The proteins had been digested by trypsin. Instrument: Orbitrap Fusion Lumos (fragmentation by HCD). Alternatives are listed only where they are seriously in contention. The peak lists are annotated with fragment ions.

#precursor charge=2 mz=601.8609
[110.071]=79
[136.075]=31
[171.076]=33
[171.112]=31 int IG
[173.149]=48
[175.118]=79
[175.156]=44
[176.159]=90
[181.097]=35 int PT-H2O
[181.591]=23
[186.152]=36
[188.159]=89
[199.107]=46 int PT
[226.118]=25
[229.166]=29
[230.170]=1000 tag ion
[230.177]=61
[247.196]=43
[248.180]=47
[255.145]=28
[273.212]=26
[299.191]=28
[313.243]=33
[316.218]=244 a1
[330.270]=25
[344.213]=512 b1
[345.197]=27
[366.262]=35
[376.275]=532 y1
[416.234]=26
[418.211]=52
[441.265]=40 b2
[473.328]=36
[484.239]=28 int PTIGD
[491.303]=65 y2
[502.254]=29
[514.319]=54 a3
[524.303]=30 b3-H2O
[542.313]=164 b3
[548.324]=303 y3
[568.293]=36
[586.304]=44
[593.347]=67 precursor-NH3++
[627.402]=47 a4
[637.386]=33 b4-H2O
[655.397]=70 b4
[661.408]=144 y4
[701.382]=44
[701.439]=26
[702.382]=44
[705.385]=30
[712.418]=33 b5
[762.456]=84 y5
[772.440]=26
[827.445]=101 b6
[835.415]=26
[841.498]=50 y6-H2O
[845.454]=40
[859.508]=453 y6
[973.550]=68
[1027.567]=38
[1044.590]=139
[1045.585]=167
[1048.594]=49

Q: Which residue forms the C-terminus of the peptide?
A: The residue is lysine (K).

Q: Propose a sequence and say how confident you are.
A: [+229.1629]-NPTIGDK[+229.1629] (almost certain, 99%)